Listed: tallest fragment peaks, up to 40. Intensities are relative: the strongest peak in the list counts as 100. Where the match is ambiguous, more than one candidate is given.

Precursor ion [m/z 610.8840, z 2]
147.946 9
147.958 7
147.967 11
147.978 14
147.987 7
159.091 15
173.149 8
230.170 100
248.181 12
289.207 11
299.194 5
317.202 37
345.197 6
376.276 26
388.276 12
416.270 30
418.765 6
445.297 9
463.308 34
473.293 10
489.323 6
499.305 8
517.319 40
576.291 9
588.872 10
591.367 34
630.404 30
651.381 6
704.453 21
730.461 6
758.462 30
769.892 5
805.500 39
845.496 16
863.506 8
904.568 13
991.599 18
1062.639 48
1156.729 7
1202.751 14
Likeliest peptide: (tmt)-SVTIQSK(tmt), confident
PTMs: a TMT 6/10/11-plex tag on the N-terminus and a TMT 6/10/11-plex tag on K7
Formula: C48[13C]8H99N11[15N]2O16
Theoretical neutral mass: 1219.7542 Da
Bond coverage: 6 of 6
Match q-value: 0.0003
Ion assignments: intact tag (230.170); a1 (289.207); b1 (317.202); y1 (376.276); a2 (388.276); b2 (416.270); y2-H2O (445.297); y2 (463.308); a3 (489.323); b3-H2O (499.305); b3 (517.319); y3 (591.367); b4 (630.404); y4 (704.453); b5 (758.462); y5 (805.500); b6 (845.496); y6 (904.568)

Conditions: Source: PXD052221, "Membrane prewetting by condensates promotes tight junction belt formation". The sample analysed here came from Canis lupus familiaris. Conditions of this sample: strain: MDCK-II. The peptides result from digestion with trypsin. Spectra from Orbitrap Fusion Lumos.